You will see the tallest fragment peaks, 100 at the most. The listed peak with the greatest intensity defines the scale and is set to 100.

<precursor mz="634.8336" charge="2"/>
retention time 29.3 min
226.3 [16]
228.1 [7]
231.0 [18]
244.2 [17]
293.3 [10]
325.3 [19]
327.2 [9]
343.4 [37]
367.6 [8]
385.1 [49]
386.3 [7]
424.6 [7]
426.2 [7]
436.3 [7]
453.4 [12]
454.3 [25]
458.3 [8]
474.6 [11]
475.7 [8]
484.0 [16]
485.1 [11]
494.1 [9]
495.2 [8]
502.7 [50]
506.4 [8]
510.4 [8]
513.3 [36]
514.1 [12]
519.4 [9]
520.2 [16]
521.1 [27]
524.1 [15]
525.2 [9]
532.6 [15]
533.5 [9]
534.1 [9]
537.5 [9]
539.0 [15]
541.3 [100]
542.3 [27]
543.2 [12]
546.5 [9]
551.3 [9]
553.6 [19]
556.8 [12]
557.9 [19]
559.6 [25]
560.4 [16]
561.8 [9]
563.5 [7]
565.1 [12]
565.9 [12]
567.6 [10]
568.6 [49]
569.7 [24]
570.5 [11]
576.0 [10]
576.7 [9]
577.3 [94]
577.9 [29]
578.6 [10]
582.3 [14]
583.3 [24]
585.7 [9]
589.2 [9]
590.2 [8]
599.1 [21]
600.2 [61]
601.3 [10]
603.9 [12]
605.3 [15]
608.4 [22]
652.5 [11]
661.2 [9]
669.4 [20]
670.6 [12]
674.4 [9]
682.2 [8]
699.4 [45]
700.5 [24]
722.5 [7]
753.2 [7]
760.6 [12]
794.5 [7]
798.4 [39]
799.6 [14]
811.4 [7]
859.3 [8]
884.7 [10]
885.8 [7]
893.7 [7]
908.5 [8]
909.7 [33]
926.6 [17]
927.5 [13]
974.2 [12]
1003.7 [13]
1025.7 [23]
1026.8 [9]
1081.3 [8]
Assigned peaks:
| m/z | ion |
|---|---|
| 385.1 | y3 +HND |
| 513.3 | y4 +K |
| 600.2 | y5 +S |
| 699.4 | y6 +V |
| 798.4 | y7 +V |
| 926.6 | y8 +Q |
| 1025.7 | y9 +V |
| 577.3 | y10++ +K |
| 244.2 | b2 +DK |
| 343.4 | b3 +V |
| 570.5 | b5 +QV |
| 669.4 | b6 +V |
| 582.3 | y5-H2O |
| 583.3 | y5-NH3 |
| 908.5 | y8-H2O |
| 325.3 | b3-H2O |
| 454.3 | b4-NH3 |
| 568.6 | b10++ or y10-H2O++ |
| 386.3 | y3 isotope |
| 514.1 | y4 isotope |
| 601.3 | y5 isotope |
| 700.5 | y6 isotope |
| 799.6 | y7 isotope |
| 927.5 | y8 isotope |
| 1026.8 | y9 isotope |
Top hit: DKVQVVSKHND (confidence 0.99)
Modifications: none
Formula: C53H89N17O19
Theoretical neutral mass: 1267.6521 Da
Precursor mass error: +0.5 ppm
Explained intensity: 40%
Bonds covered: 8 of 10
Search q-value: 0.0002
Precursor neutral mass: 1267.653 Da
Residues whose order the peaks leave open: H9-D11

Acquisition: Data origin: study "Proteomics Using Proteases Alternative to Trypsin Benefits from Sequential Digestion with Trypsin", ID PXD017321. Species sampled: Schizosaccharomyces pombe OY26. Conditions of this sample: strain: oy26; material: whole cell lysate; extract: in-gel digest with AspN. Proteins were digested with Asp-N. The measurements used LTQ Orbitrap Elite as the mass spectrometer and CID for fragmentation. The fragment scans are low resolution (about ±0.5 m/z).